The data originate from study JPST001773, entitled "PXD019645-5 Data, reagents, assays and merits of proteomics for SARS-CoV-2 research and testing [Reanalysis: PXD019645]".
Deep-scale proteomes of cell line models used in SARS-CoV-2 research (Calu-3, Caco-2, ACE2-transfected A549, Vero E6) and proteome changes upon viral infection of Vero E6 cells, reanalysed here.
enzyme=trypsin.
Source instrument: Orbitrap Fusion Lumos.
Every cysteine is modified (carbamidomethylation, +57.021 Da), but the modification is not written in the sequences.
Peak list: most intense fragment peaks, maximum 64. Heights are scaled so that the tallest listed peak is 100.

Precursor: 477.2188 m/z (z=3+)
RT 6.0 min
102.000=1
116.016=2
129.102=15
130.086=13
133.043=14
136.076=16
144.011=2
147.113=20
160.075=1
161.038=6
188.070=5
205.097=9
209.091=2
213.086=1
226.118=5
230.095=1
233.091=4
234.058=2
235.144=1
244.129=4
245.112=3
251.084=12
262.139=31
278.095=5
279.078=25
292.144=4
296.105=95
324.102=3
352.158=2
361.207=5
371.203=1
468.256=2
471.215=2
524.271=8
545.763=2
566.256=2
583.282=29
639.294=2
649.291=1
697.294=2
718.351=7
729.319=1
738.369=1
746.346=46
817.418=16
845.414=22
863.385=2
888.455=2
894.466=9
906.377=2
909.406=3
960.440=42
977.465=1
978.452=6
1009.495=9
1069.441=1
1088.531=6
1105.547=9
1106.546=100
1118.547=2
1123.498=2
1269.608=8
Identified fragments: [(147.11, "y1"), (262.14, "y2"), (361.21, "y3"), (524.27, "y4"), (639.29, "y5"), (738.37, "y6"), (894.47, "y7"), (1009.50, "y8"), (1106.55, "y9"), (1269.61, "y10"), (324.10, "b2"), (906.38, "b7"), (1069.44, "b8"), (129.10, "y1-H2O"), (130.09, "y1-NH3"), (244.13, "y2-H2O"), (245.11, "y2-NH3"), (1088.53, "y9-H2O"), (133.04, "a1"), (296.11, "a2"), (471.22, "p-H2O^3"), (213.09, "int. PD"), (371.20, "int. DRV"), (468.26, "int. PDRV"), (583.28, "int. PDRVD"), (746.35, "int. PDRVDY"), (136.08, "Y immonium")]
Call: CYPDRVDYVDK, probability 99%
Modified residues: only the fixed ones
Chemical formula: C62H92N16O21S
Theoretical neutral mass: 1428.6344 Da
Error: +0.1 ppm
Explained intensity: 68%
Stretches of unproven order: none